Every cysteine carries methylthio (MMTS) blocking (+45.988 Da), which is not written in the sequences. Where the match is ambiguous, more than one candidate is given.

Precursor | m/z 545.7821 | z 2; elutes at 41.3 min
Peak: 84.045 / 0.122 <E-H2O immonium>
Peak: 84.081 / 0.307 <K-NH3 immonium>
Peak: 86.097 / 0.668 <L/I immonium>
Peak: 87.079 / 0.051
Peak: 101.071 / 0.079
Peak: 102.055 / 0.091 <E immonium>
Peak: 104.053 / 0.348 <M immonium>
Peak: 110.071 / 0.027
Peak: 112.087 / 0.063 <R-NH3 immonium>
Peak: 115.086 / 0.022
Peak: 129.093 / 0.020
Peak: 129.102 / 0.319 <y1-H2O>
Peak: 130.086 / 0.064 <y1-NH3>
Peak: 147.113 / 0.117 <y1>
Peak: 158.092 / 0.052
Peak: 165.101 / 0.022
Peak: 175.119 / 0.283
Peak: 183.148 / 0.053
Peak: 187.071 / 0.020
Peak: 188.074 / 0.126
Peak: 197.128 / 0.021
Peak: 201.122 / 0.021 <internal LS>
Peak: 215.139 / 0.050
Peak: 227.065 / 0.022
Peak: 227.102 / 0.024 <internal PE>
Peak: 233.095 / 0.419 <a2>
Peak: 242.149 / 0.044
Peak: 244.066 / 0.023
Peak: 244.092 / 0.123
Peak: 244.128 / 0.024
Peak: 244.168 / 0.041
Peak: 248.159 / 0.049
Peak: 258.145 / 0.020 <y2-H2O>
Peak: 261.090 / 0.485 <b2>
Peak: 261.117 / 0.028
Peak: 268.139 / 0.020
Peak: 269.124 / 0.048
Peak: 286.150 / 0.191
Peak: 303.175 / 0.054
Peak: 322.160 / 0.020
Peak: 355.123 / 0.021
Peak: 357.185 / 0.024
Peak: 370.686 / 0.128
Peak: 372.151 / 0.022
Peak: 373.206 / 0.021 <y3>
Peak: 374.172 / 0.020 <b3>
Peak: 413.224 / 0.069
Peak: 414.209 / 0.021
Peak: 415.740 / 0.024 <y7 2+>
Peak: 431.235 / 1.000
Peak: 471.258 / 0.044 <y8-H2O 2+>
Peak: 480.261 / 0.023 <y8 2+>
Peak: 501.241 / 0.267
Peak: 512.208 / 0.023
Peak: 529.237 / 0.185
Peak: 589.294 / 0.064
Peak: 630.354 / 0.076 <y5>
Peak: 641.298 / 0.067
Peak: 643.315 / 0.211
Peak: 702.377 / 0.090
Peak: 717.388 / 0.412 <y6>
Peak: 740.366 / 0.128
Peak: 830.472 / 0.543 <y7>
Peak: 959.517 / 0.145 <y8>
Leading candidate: MELSTRPEK
Conf.: almost certain
Mods: none
Molecular formula: C45H79N13O16S
Theoretical neutral mass: 1089.5488 Da
Mass error: +0.7 ppm
Bond coverage: 6 of 8
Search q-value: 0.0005
Precursor neutral mass: 1089.550 Da

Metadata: Organism of origin: Saccharomyces cerevisiae. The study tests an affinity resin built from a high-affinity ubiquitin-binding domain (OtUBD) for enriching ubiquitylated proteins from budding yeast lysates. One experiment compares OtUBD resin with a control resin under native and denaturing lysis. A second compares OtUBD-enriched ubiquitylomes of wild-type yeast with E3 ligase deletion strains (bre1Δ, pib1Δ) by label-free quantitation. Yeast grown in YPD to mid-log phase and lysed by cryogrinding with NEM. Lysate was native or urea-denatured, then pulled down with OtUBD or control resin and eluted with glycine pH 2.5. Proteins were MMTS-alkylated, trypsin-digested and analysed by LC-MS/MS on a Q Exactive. Experimental condition: material: whole cell lysate, affinity pulldown eluate; medium: YPD; time: mid-exponential phase. The peptides result from digestion with trypsin. MS used: Q Exactive.